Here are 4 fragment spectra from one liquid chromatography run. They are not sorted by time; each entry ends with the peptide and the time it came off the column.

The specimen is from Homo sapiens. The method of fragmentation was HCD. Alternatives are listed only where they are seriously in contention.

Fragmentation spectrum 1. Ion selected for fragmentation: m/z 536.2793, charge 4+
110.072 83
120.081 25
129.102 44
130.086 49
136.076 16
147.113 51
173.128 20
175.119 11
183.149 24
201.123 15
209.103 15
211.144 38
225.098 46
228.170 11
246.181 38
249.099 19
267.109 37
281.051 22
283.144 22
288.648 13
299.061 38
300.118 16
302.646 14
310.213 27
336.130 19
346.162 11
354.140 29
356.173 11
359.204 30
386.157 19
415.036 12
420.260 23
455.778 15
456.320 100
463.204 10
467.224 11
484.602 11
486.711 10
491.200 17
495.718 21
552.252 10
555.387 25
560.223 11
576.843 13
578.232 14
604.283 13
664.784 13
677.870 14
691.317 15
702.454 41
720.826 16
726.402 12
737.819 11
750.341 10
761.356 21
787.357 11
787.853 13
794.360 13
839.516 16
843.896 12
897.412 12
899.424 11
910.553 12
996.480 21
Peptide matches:
1. ISHEHSPSDLEAHFVPLVK, 99%
Interpreted peaks: 110.072 = Imm-H, 120.081 = Imm-F, 129.102 = y1-H2O, 130.086 = y1-NH3, 147.113 = y1, 173.128 = a2, 183.149 = int. PL-CO, 201.123 = b2, 209.103 = int. AH, 211.144 = int. PL, 225.098 = int. SH, 228.170 = y2-H2O, 246.181 = y2, 249.099 = int. HE-H2O, 267.109 = int. HE, 300.118 = int. PSD, 302.646 = b5++, 310.213 = int. VPL, 336.130 = int. SHE-H2O, 346.162 = b6++, 354.140 = int. SHE, 356.173 = int. AHF, 420.260 = y7++, 455.778 = y8++, 456.320 = y4, 467.224 = b4, 484.602 = y13+++, 486.711 = b9-H2O++, 491.200 = int. SHEH, 495.718 = b9++, 555.387 = y5, 576.843 = y10++, 604.283 = b5, 677.870 = y12++, 691.317 = b6, 702.454 = y6, 720.826 = b13++, 726.402 = y13++, 794.360 = b14++, 839.516 = y7, 843.896 = b15++, 910.553 = y8
Recorded at 43.6 min

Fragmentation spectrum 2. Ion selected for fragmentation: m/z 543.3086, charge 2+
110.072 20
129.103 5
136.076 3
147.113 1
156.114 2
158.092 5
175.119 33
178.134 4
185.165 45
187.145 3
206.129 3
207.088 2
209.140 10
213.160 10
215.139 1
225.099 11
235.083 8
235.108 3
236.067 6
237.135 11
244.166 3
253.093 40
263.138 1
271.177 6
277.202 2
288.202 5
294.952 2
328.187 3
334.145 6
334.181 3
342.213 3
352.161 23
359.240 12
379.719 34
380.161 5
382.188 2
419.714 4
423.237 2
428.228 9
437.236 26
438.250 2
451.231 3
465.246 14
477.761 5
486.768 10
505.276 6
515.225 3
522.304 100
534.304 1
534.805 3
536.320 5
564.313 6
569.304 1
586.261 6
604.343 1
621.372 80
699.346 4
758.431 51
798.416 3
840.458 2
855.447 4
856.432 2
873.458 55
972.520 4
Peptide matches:
1. LVDHVYAIR, 99%
Interpreted peaks: 110.072 = Imm-H, 136.076 = Imm-Y, 158.092 = y1-NH3, 175.119 = y1, 185.165 = a2, 209.140 = int. HV-CO, 213.160 = b2, 225.099 = int. DH-CO, 235.108 = int. YA, 237.135 = int. HV, 253.093 = int. DH, 263.138 = int. VY, 271.177 = y2-NH3, 288.202 = y2, 328.187 = b3, 342.213 = y3-NH3, 352.161 = int. VDH, 359.240 = y3, 379.719 = y6++, 428.228 = y7-H2O++, 437.236 = y7++, 451.231 = int. VDHV, 465.246 = b4, 477.761 = y8-H2O++, 486.768 = y8++, 505.276 = y4-NH3, 515.225 = int. DHVY, 522.304 = y4, 534.304 = p-H2O++, 536.320 = a5, 564.313 = b5, 604.343 = y5-NH3, 621.372 = y5, 758.431 = y6, 798.416 = b7, 855.447 = y7-H2O, 856.432 = y7-NH3, 873.458 = y7, 972.520 = y8
Recorded at 33.4 min

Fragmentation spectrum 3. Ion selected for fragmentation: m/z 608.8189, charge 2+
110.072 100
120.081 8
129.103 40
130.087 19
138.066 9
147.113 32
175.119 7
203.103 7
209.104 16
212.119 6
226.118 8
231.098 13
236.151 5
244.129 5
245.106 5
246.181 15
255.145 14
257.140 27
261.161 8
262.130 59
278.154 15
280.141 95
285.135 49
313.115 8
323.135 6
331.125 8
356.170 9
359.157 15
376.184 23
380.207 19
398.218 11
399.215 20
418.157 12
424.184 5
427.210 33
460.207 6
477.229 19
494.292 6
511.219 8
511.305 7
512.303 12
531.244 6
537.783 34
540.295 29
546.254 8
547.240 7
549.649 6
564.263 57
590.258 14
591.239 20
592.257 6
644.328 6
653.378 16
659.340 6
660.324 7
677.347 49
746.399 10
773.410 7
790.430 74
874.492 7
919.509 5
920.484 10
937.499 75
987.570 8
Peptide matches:
1. AAHFLLSTNDK, 99%
Interpreted peaks: 110.072 = Imm-H, 120.081 = Imm-F, 129.103 = y1-H2O, 130.087 = y1-NH3, 147.113 = y1, 209.104 = int. AH, 244.129 = y2-H2O, 257.140 = int. HF-CO, 261.161 = int. FL, 262.130 = b3-H2O, 280.141 = b3, 285.135 = int. HF, 313.115 = int. TND-H2O, 331.125 = int. TND, 356.170 = int. AHF, 359.157 = y3-NH3, 376.184 = y3, 398.218 = int. HFL, 399.215 = a4, 418.157 = int. STND, 427.210 = b4, 460.207 = y4-NH3, 477.229 = y4, 511.305 = int. HFLL, 537.783 = y9++, 540.295 = b5, 546.254 = y5-H2O, 547.240 = y5-NH3, 564.263 = y5, 653.378 = b6, 659.340 = y6-H2O, 660.324 = y6-NH3, 677.347 = y6, 773.410 = y7-NH3, 790.430 = y7, 937.499 = y8
Recorded at 35.6 min

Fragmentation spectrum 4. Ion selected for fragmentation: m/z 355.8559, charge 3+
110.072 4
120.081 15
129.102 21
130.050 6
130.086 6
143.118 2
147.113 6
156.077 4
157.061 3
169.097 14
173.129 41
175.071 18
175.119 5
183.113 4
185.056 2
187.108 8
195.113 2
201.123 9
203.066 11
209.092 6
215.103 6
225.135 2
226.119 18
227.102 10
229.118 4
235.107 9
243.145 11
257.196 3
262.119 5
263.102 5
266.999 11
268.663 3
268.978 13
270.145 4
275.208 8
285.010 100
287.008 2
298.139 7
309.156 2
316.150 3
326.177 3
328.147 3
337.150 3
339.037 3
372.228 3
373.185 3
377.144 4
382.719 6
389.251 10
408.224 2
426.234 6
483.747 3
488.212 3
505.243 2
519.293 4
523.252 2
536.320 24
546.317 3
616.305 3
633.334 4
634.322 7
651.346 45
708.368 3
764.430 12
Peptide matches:
1. VDSLDFNKK, 99%
Interpreted peaks: 120.081 = Imm-F, 129.102 = y1-H2O, 130.086 = y1-NH3, 147.113 = y1, 187.108 = a2, 215.103 = b2, 257.196 = y2-H2O, 268.663 = y4++, 275.208 = y2, 298.139 = int. DSL-H2O, 316.150 = int. DSL, 326.177 = y5++, 372.228 = y3-NH3, 377.144 = int. DFN, 382.719 = y6++, 389.251 = y3, 426.234 = y7++, 483.747 = y8++, 505.243 = int. DFNK, 519.293 = y4-NH3, 536.320 = y4, 633.334 = y5-H2O, 634.322 = y5-NH3, 651.346 = y5, 764.430 = y6
Recorded at 39.0 min